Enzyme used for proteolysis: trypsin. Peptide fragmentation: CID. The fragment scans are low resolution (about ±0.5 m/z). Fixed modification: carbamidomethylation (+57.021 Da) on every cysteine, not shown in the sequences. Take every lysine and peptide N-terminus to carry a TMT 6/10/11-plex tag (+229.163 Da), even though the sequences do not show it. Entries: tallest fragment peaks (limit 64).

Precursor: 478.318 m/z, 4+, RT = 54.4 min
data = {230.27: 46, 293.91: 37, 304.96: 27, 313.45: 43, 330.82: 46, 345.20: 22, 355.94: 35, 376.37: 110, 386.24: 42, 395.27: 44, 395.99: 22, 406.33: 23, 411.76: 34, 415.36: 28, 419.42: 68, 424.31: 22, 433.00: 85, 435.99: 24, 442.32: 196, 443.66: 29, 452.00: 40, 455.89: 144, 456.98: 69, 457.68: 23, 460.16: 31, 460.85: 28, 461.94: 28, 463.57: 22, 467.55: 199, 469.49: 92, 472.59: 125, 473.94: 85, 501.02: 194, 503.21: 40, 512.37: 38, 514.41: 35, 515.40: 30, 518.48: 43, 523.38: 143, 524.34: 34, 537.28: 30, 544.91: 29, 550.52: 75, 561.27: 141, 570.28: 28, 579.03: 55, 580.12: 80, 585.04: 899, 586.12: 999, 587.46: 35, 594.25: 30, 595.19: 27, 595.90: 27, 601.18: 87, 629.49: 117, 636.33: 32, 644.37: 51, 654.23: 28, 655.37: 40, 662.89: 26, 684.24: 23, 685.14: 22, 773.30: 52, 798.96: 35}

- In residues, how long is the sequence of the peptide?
  12 residues in total.

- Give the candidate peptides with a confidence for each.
  RPGIGTVGKPIK
Match confidence: high

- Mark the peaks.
  376.37 y1, 586.12 y3, 472.59 y4++, 501.02 y5++, 601.18 y7++, 629.49 y8++, 386.24 b1, 455.89 b7++, 442.32 b9+++, 523.38 b3-NH3, 473.94 precursor-H2O++++, 524.34 b3-NH3 M+1